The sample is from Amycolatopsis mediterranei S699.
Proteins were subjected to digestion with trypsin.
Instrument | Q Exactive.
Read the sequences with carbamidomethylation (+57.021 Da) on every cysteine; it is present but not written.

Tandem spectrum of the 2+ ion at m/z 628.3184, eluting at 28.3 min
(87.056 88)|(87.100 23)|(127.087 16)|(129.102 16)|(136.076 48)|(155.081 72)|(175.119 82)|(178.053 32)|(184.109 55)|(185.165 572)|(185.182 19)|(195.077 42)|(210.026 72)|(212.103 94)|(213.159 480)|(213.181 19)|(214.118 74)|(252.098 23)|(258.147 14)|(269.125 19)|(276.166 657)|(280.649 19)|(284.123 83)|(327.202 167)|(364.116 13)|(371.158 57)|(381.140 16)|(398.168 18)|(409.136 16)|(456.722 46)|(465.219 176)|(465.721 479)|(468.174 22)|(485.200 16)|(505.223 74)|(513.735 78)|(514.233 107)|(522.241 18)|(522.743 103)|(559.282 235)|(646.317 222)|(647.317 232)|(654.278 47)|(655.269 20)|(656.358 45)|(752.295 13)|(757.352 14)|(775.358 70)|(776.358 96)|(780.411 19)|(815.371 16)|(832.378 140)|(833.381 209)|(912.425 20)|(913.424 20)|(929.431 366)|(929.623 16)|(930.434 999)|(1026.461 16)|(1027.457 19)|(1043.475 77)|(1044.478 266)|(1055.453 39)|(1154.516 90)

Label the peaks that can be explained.
276.166 y2 | 185.165 a2 | 213.159 b2 | 929.431 y9 | 559.282 y5 | 646.317 y6 | 465.219 y9(2+) | 327.202 b3 | 832.378 y8 | 212.103 internal NP | 87.056 imm N | 284.123 internal PGE | 175.119 y1 | 1043.475 y10 | 214.118 internal VN | 155.081 internal PG | 775.358 y7 | 371.158 internal PGES | 184.109 internal NP-CO | 269.125 internal NPG | 398.168 internal NPGE | 522.241 y10(2+) | 127.087 internal PG-CO | 757.352 y7-H2O

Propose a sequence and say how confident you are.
{"LVNPGESPADTR": 0.99}

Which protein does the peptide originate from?
CobQ/CobB/MinD/ParA nucleotide binding domain-containing protein (RAM_02565, A0A9R0NQY0), residues 167 to 178.

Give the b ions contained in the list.
b2 and b3.

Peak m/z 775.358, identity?
For m/z 775.358, the assignment is y7: the last 7 residues (ESPADTR), charge 1+.